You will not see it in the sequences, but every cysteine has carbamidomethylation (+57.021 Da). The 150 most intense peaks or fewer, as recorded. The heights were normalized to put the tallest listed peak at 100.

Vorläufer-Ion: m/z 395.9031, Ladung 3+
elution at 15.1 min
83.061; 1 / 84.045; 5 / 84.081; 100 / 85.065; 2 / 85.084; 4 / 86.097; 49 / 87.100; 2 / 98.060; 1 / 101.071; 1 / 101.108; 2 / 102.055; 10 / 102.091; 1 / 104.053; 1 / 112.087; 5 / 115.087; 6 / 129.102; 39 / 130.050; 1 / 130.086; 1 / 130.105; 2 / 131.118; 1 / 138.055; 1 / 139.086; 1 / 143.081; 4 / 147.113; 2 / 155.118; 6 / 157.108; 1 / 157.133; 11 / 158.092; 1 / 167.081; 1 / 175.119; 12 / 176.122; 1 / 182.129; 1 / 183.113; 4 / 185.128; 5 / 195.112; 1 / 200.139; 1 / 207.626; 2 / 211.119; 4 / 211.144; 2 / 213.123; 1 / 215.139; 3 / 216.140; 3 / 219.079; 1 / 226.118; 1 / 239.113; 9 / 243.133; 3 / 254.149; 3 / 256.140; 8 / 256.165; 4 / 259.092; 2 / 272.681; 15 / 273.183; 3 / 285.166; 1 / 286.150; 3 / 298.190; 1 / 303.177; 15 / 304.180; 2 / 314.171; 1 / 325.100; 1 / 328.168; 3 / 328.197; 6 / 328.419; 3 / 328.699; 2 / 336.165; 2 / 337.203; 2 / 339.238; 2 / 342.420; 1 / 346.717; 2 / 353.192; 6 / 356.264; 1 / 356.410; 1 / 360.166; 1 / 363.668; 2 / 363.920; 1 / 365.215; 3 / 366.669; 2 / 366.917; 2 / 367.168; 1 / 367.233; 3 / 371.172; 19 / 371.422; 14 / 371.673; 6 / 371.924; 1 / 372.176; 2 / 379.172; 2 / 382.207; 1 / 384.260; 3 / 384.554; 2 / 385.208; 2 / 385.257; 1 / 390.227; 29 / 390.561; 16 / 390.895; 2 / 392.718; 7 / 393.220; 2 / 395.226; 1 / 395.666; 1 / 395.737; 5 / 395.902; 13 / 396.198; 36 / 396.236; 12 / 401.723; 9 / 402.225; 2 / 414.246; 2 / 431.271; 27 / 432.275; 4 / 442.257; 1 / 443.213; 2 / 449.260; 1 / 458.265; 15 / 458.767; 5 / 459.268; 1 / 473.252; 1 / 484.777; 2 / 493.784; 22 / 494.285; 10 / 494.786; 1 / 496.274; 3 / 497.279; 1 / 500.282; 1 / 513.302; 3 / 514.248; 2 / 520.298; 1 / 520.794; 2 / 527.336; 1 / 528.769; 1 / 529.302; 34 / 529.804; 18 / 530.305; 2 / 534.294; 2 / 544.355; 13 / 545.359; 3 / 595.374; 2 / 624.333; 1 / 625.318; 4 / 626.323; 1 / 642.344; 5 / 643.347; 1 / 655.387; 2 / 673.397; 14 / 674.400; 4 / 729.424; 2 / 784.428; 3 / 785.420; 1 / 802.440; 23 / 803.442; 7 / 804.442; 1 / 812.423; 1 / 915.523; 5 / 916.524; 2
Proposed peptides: {"KAAIEEIKQR": "confident"}
PTMs: none | Calculated mass: 1184.6877 Da | Error: -0.2 ppm | Share of listed intensity explained: 74% | Organism: Homo sapiens | Precursor neutral mass: 1184.687 Da
Identified fragments: 175.119 is y1; 303.177 is y2; 431.271 is y3; 216.140 is y3++; 544.355 is y4; 272.681 is y4++; 673.397 is y5; 337.203 is y5++; 802.440 is y6; 401.723 is y6++; 915.523 is y7; 458.265 is y7++; 493.784 is y8++; 529.302 is y9++; 200.139 is b2; 384.260 is b4; 513.302 is b5; 642.344 is b6; 157.108 is y1-H2O; 158.092 is y1-NH3; 285.166 is y2-H2O; 286.150 is y2-NH3; 414.246 is y3-NH3; 207.626 is y3-NH3++; 655.387 is y5-H2O; 328.197 is y5-H2O++; 784.428 is y6-H2O; 785.420 is y6-NH3; 392.718 is y6-H2O++; 449.260 is y7-H2O++; 484.777 is y8-H2O++; 520.298 is y9-H2O++; 520.794 is y9-NH3++; 182.129 is b2-H2O; 183.113 is b2-NH3; 254.149 is b3-NH3; 367.233 is b4-NH3; 496.274 is b5-NH3; 624.333 is b6-H2O; 625.318 is b6-NH3; 101.108 is a1; 356.264 is a4; 390.227 is p-NH3+++; 395.902 is p+++; 115.087 is internal-AA-CO; 143.081 is internal-AA; 157.133 is internal-AI-CO; 185.128 is internal-AI; 215.139 is internal-IE-CO; 243.133 is internal-IE; 256.165 is internal-AAI; 259.092 is internal-EE; 314.171 is internal-AIE; 372.176 is internal-IEE; 385.208 is internal-AAIE; 443.213 is internal-AIEE; 84.045 is imm E-H2O; 84.081 is imm K-NH3; 86.097 is imm L/I; 101.071 is imm Q; 102.055 is imm E; 112.087 is imm R-NH3; 85.084 is imm K-NH3 13C; 87.100 is imm L/I 13C; 176.122 is y1 13C; 273.183 is y4++ 13C; 304.180 is y2 13C; 328.699 is y5-H2O++ 13C; 390.561 is p-NH3+++ 13C; 390.895 is p-NH3+++ 13C2; 393.220 is y6-H2O++ 13C; 396.236 is p+++ 13C; 402.225 is y6++ 13C; 432.275 is y3 13C; 458.767 is y7++ 13C; 459.268 is y7++ 13C2; 494.285 is y8++ 13C; 494.786 is y8++ 13C2; 497.279 is b5-NH3 13C; 529.804 is y9++ 13C; 530.305 is y9++ 13C2; 545.359 is y4 13C; 626.323 is b6-NH3 13C; 643.347 is b6 13C; 674.400 is y5 13C; 803.442 is y6 13C; 804.442 is y6 13C2; 916.524 is y7 13C

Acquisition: The analysed material came from Homo sapiens. Conditions of this sample: strain: HEK293T; material: cells. Cleaved with trypsin. Fragmentation type: HCD.